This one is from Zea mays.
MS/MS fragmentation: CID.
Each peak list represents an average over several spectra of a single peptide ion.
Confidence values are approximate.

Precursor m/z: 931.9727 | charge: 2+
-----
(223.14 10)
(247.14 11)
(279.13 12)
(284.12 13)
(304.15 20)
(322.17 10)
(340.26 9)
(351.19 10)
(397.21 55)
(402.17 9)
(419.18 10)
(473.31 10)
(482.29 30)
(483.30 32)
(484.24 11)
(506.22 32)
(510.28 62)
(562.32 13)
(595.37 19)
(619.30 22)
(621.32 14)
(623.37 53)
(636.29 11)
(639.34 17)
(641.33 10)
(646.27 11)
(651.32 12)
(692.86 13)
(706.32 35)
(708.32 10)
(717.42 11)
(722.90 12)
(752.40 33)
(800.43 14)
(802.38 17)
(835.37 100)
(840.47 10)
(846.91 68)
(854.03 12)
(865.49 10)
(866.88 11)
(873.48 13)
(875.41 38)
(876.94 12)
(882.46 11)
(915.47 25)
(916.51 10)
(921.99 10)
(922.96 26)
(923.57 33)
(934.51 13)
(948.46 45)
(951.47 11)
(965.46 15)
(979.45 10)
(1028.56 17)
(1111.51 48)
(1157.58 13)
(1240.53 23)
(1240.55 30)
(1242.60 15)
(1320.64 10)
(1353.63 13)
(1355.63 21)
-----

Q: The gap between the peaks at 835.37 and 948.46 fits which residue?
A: The observed gap, 113.09, agrees with the residue mass of leucine or isoleucine (L/I), 113.08.

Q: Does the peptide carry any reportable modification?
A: Modifications to report: none.

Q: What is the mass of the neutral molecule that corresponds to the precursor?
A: Computed: 1861.931 Da. Method: (m/z − 1.00728) × 2.

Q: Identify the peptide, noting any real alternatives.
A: IGPELLEYLESISDER (confidence 0.99)

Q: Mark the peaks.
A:
internal-GPE: 284.12
y2: 304.15
b4: 397.21
y3-NH3: 402.17
y3: 419.18
a5: 482.29
y4: 506.22
b5: 510.28
a6: 595.37
y5: 619.30
b6: 623.37
y6: 706.32
b7: 752.40
y7: 835.37
y14²⁺: 846.91
y15²⁺: 875.41
b8: 915.47
precursor-H2O²⁺: 922.96
y8: 948.46
b9: 1028.56
y9: 1111.51
b10: 1157.58
y10: 1240.55
y11: 1353.63